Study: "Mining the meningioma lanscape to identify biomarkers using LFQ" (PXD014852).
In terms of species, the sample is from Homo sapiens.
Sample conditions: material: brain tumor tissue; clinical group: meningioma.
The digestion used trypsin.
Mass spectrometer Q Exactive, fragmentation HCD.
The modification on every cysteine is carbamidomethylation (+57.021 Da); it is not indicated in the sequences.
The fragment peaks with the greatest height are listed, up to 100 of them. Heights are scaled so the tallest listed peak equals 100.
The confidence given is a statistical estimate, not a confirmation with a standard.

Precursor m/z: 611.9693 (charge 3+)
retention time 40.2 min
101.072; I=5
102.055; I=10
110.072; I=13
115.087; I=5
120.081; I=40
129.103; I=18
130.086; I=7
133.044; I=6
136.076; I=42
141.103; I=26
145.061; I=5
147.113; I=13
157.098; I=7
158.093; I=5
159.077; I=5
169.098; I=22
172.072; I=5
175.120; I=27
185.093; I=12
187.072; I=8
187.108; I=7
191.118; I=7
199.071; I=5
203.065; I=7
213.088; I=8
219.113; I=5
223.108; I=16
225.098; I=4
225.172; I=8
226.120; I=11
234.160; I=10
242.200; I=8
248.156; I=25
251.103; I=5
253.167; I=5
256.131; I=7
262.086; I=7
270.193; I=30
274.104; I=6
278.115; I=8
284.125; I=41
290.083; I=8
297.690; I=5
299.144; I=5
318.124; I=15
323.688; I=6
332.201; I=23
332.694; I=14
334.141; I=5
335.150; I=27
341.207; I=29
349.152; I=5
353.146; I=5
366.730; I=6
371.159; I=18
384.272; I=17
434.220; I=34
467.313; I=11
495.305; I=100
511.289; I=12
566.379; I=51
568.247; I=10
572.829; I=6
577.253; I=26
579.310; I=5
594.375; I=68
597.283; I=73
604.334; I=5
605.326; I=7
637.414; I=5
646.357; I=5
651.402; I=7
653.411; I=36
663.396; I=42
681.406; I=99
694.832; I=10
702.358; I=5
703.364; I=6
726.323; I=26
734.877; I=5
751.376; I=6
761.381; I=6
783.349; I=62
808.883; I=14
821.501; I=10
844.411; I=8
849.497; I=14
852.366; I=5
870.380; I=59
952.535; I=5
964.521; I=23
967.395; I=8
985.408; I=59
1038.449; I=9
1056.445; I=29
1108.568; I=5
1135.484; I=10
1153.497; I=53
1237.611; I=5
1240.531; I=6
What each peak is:
m/z 101.072: imm(Q)
m/z 102.055: imm(E)
m/z 133.044: imm(C(cam))
m/z 136.076: imm(Y)
m/z 141.103: internal PA-CO
m/z 145.061: internal SG
m/z 157.098: internal SP-CO
m/z 158.093: y1-NH3
m/z 159.077: internal AD-CO
m/z 169.098: internal PA
m/z 175.120: y1
m/z 185.093: internal SP
m/z 187.072: internal AD
m/z 187.108: internal VS
m/z 203.065: internal DS
m/z 226.120: internal PQ
m/z 242.200: a2
m/z 248.156: b4++
m/z 253.167: b2-NH3
m/z 256.131: internal SPA
m/z 270.193: b2
m/z 274.104: internal ADS
m/z 284.125: internal PAD
m/z 297.690: b5++
m/z 299.144: y4++
m/z 318.124: y2-NH3
m/z 332.201: b6-H2O++
m/z 332.694: b6-NH3++
m/z 335.150: y2
m/z 341.207: b6++
m/z 371.159: internal SPAD
m/z 434.220: y3
m/z 467.313: a4
m/z 495.305: b4
m/z 566.379: a5
m/z 568.247: y10-H2O++
m/z 577.253: y10++
m/z 594.375: b5
m/z 597.283: y4
m/z 653.411: a6
m/z 663.396: b6-H2O
m/z 681.406: b6
m/z 726.323: y5
m/z 783.349: y6
m/z 821.501: a8
m/z 849.497: b8
m/z 852.366: y7-H2O
m/z 870.380: y7
m/z 964.521: b9
m/z 967.395: y8-H2O
m/z 985.408: y8
m/z 1056.445: y9
m/z 1108.568: b11
m/z 1135.484: y10-H2O
m/z 1153.497: y10
m/z 1237.611: b12
m/z 1240.531: y11
Peptide matches:
- RLPQVSPADSGEYVCR (high)
Mods: only the fixed ones | Calculated mass: 1832.8839 Da | Intensity explained: 79% | From protein: Basement membrane-specific heparan sulfate proteoglycan core protein (HSPG2, P98160) | Cleavage: one end was not made by the enzyme